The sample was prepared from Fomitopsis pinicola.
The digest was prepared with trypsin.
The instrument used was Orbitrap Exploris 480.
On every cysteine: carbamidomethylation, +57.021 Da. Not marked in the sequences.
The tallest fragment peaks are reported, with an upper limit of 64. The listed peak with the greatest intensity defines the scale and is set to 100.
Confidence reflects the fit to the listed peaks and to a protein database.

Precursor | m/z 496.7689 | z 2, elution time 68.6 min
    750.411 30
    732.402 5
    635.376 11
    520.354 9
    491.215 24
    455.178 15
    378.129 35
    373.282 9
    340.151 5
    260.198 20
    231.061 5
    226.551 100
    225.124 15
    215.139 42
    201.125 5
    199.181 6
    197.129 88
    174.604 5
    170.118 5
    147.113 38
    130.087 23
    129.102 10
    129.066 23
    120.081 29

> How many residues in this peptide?
The peptide is 8 residues long.

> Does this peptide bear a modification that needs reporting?
None.

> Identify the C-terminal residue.
K, lysine.

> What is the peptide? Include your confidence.
EIDDFLIK
How sure: 0.99

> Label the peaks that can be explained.
- y(1), 147.113
- y(2), 260.198
- y(3), 373.282
- y(4), 520.354
- y(5), 635.376
- y(6), 750.411
- y(1)-H2O, 129.102
- y(1)-NH3, 130.087
- y(6)-H2O, 732.402
- b(2)-H2O, 225.124
- b(3)-H2O, 340.151
- b(4)-H2O, 455.178
- a(2), 215.139
- DD internal, 231.061
- DDF internal, 378.129
- IDDF internal, 491.215
- imm. F, 120.081

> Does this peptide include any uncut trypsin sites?
No site was missed.

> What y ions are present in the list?
y1, y2, y3, y4, y5 and y6.

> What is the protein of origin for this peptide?
phosphopyruvate hydratase (DAEQUDRAFT_722048, A0A165TH39, Daedalea quercina), residues 89 to 96 (other genes whose proteins hold it: 1).